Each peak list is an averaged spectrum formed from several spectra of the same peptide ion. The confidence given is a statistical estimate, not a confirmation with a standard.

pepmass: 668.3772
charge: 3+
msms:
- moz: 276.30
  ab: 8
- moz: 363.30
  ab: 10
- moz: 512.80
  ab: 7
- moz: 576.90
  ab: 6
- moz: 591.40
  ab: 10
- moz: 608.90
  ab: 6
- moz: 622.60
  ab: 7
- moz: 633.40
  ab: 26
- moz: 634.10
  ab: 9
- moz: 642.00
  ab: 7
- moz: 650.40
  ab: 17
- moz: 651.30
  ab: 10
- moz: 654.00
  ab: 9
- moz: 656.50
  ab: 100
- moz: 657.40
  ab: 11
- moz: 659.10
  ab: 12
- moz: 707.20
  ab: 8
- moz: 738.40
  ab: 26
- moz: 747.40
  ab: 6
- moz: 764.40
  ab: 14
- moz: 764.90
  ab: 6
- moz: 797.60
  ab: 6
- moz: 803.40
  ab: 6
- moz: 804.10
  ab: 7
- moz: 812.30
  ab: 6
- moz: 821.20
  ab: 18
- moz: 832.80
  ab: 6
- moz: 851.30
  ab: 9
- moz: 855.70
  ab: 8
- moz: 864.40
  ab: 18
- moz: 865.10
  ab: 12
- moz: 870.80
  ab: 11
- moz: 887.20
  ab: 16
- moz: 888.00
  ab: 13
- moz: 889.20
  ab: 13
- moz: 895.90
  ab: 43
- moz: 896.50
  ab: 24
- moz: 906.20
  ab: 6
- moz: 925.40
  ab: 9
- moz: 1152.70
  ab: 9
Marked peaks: y2 at 276.30, y3 at 363.30, y5 at 591.40, y6 at 738.40, y7 at 851.30, y16^2+ at 832.80, b10 at 925.40, b11^2+ at 512.80, b12 at 1152.70, b12^2+ at 576.90, b13^2+ at 633.40, b14^2+ at 707.20, b15^2+ at 764.40, b16^2+ at 821.20, b17^2+ at 864.40, b17-H2O^2+ at 855.70, b18-H2O^2+ at 906.20
Peptide matches:
1. LLLAGDATGLVQIFDLSTR	very high, 99%
Molecular formula: C90H151N23O28 | Explained intensity: 36% | Protein's organism: Schizosaccharomyces pombe | Order not fixed by the main ion series: A4-L10, T18-R19

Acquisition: Species sampled: Schizosaccharomyces pombe. Frag. method: CID. MS2 resolution: low (0.5 m/z tolerance).